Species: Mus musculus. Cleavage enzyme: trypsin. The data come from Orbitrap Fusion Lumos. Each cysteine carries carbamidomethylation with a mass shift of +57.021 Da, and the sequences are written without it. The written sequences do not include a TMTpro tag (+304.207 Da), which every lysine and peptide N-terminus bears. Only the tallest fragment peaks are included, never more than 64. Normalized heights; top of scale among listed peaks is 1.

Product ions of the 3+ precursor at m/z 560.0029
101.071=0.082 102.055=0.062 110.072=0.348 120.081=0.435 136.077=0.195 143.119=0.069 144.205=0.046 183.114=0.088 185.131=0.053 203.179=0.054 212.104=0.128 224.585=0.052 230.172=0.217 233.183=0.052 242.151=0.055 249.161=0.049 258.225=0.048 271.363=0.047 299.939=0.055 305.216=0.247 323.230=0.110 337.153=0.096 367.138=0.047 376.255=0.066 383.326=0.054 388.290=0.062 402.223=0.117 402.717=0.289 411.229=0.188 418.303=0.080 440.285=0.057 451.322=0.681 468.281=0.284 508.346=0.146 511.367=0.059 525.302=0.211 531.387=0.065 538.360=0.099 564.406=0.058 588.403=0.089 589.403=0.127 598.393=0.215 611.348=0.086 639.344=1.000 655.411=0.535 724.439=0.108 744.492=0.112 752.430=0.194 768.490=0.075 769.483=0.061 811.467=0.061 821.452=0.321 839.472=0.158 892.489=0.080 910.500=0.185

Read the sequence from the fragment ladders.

For the precursor at m/z 560.0029 in charge state 3+, the neutral mass is 1676.987 Da.

y ladder from the C-terminus, baseline water + proton = 19.018:
y1 451.322: +432.304 = K(+304.21)
y2 598.393: +147.071 = F
y3 655.411: +57.018 = G
y4 768.490: +113.079 = L/I
Intact peptide (MH+) less the final y ion: 909.50 = an unread stretch

With a proton (1.007) as the starting point, the b ladder from the N-terminus reads:
b1 468.281: +467.274 = Y with the terminal +304.21
b2 525.302: +57.021 = G
b3 639.344: +114.042 = N
b4 752.430: +113.086 = L/I
b6 910.500: +158.070 = maybe A + S, or G + T; order not shown

Combined: YGNL{158.070}LGFK. These steps give only the mass of each gap. Each L may be isoleucine.

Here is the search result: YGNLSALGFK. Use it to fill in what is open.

Gap 158.070 -> SA (158.069)
Total: 1676.975 Da calculated, 1676.987 Da from the precursor.

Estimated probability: 99%
What each peak is: {"Imm-F": 120.081, "Imm-Y": 136.077, "AL internal": 185.131, "ALG internal": 242.151, "whole tag": 305.216, "a1": 440.285, "y1": 451.322, "b1": 468.281, "b2": 525.302, "y2": 598.393, "a3": 611.348, "b3": 639.344, "y3": 655.411, "a4": 724.439, "b4": 752.430, "y4": 768.490, "b5-H2O": 821.452, "b6-H2O": 892.489, "b6": 910.500}